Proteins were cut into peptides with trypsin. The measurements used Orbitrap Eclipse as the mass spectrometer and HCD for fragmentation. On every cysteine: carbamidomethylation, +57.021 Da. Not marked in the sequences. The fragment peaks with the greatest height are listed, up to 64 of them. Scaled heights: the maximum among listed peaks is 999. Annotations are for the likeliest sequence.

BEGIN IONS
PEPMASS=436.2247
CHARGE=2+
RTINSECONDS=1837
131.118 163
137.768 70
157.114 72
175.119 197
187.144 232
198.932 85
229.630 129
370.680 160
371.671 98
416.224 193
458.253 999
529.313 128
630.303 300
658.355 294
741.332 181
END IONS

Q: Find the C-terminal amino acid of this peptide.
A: R (arginine).

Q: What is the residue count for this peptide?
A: The peptide has 7 residues.

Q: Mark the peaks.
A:
y1	175.12
y3	458.25
y5	630.30
y6-NH3	741.33
y6-H2O^2+	370.68

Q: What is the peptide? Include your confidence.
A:
#1 LQGDPWR (0.90)

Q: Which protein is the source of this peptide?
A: Up-regulator of cell proliferation (URGCP, Q8TCY9), residues 496 to 502.

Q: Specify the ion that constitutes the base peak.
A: m/z: 458.253 | Ion: y3 | Description: the last 3 residues (PWR), charge 1+

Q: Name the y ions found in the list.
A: y1, y3 and y5.

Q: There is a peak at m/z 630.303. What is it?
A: Identity of m/z 630.303: y5 - the last 5 residues (GDPWR), charge 1+.